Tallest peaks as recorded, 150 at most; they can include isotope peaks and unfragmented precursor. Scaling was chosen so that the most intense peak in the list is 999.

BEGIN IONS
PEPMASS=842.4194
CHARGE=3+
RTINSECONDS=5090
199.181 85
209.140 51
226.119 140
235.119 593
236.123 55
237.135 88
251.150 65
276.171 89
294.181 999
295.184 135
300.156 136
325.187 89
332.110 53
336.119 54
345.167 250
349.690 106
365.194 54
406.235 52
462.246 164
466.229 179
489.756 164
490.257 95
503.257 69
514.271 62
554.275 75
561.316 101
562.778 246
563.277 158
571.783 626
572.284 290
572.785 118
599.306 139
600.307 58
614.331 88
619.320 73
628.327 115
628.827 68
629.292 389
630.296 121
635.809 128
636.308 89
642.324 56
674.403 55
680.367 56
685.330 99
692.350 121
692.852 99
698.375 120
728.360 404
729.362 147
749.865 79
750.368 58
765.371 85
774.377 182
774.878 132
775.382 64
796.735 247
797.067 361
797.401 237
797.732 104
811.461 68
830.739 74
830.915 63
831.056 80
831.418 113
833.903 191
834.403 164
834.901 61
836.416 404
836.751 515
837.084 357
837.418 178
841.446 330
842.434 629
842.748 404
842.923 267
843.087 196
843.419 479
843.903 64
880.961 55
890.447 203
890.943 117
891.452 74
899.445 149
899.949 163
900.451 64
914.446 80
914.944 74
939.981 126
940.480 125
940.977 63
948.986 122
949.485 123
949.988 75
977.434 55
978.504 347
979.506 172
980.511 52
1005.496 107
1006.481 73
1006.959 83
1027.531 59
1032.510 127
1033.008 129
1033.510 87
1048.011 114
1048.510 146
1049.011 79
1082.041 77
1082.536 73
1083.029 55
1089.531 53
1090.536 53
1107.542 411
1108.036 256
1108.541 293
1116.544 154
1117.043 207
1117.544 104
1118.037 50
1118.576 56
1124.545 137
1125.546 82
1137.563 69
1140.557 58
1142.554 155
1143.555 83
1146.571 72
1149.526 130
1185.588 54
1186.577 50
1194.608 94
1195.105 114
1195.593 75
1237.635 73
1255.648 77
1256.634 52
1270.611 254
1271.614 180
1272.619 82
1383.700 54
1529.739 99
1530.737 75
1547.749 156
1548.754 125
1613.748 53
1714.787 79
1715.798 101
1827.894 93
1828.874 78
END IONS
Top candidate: HPQVHVLTDDIYEHLVYGDFK
Est. probability: 0.99
Calculated mass: 2524.2387 Da
Error: -0.9 ppm
Intensity explained: 79%
Cleavages seen: 17 of 20
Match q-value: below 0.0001
Neutral mass: 2524.236 Da
Residues whose order the peaks leave open: H14-L15, G18-D19, F20-K21
Fragment annotation:
209.140 → VH-CO internal
226.119 → PQ internal
235.119 → b2
236.123 → b2 isotope
237.135 → VH internal
251.150 → HL internal
276.171 → y2-H2O
294.181 → y2
295.184 → y2 isotope
300.156 → b5^2
325.187 → PQV internal
332.110 → TDD internal
336.119 → YGD internal
345.167 → b3-H2O
349.690 → b6^2
365.194 → QVH internal
406.235 → b7^2
462.246 → b4
466.229 → y4
489.756 → y8^2
490.257 → y8^2 isotope
514.271 → b9^2
554.275 → y9^2
561.316 → PQVHV internal
562.778 → b10-H2O^2
563.277 → b10-H2O^2 isotope
571.783 → b10^2
572.284 → b10^2 isotope
572.785 → b10^2 2nd isotope
599.306 → b5
600.307 → b5 isotope
619.320 → b11-H2O^2
628.327 → b11^2
628.827 → b11^2 isotope
629.292 → y5
630.296 → y5 isotope
635.809 → y10^2
636.308 → y10^2 isotope
674.403 → PQVHVL internal
680.367 → b6-H2O
692.350 → y11^2
692.852 → y11^2 isotope
698.375 → b6
728.360 → y6
729.362 → y6 isotope
749.865 → y12^2
750.368 → y12^2 isotope
765.371 → b13-H2O^2
774.377 → b13^2
774.878 → b13^2 isotope
775.382 → b13^2 2nd isotope
796.735 → y20^3
797.067 → y20^3 isotope
797.401 → y20^3 2nd isotope
797.732 → y20^3 3rd isotope
811.461 → b7
833.903 → b14-H2O^2
834.403 → b14-H2O^2 isotope
834.901 → b14-H2O^2 2nd isotope
836.416 → parent-H2O^3
836.751 → parent-H2O^3 isotope
837.084 → parent-H2O^3 2nd isotope
837.418 → parent-H2O^3 3rd isotope
890.447 → b15-H2O^2
890.943 → b15-H2O^2 isotope
899.445 → b15^2
899.949 → b15^2 isotope
900.451 → b15^2 2nd isotope
914.446 → y15^2
914.944 → y15^2 isotope
939.981 → b16-H2O^2
940.480 → b16-H2O^2 isotope
940.977 → b16-H2O^2 2nd isotope
948.986 → b16^2
949.485 → b16^2 isotope
949.988 → b16^2 2nd isotope
978.504 → y8
979.506 → y8 isotope
980.511 → y8 2nd isotope
1027.531 → b9
1032.510 → y17^2
1033.008 → y17^2 isotope
1033.510 → y17^2 2nd isotope
1082.041 → y18^2
1082.536 → y18^2 isotope
1083.029 → y18^2 2nd isotope
1089.531 → y9-H2O
1090.536 → y9-H2O isotope
1107.542 → y9
1108.541 → y9 isotope
1116.544 → b19^2
1117.043 → b19^2 isotope
1117.544 → b19^2 2nd isotope
1118.037 → b19^2 3rd isotope
1124.545 → b10-H2O
1125.546 → b10-H2O isotope
1137.563 → y19-NH3^2
1142.554 → b10
1143.555 → b10 isotope
1185.588 → y20-H2O^2
1194.608 → y20^2
1195.105 → y20^2 isotope
1237.635 → b11-H2O
1255.648 → b11
1270.611 → y10
1271.614 → y10 isotope
1272.619 → y10 2nd isotope
1383.700 → y11
1529.739 → b13-H2O
1530.737 → b13-H2O isotope
1547.749 → b13
1548.754 → b13 isotope
1613.748 → y13
1714.787 → y14
1715.798 → y14 isotope
1827.894 → y15

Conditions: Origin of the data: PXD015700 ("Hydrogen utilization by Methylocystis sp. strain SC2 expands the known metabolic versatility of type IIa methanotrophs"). The analysed material came from Methylocystis hydrogenophila. Experimental condition: strain: SC2; material: cells. Peptides were produced with trypsin as the protease. Acquisition was done on Q Exactive.